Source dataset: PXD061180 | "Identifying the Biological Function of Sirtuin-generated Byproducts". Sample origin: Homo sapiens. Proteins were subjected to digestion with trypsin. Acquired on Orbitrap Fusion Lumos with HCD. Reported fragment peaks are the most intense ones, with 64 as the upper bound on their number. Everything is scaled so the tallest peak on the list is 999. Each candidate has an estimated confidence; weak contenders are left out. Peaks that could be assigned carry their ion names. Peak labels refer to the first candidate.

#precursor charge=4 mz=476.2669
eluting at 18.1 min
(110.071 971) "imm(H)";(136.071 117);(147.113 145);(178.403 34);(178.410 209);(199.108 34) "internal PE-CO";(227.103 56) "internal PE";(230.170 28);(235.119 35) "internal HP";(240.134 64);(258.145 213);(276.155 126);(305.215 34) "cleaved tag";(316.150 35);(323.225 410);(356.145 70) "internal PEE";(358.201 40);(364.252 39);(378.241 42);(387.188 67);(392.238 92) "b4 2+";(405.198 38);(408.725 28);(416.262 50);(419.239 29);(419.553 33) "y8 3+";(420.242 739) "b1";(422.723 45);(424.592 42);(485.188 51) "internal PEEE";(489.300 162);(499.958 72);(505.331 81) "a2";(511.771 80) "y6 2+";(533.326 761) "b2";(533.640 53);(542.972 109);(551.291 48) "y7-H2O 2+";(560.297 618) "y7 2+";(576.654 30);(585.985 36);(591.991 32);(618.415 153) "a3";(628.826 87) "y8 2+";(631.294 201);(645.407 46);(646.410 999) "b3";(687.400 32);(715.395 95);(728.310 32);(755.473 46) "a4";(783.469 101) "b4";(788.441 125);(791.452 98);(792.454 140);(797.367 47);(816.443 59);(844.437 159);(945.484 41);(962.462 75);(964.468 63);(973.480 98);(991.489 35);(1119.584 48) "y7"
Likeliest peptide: (tmtpro)-DLLHPSPEEEK(tmtpro)
Estimated probability: 0.90
Molecular formula: C72[13C]14H138N16[15N]4O27 | Calculated monoisotopic mass: 1901.0391 Da | Precursor error: -0.3 ppm | Explained intensity: 59% | Bond coverage: 5 of 10 | Taxon: Homo sapiens | Observed mass: 1901.038 Da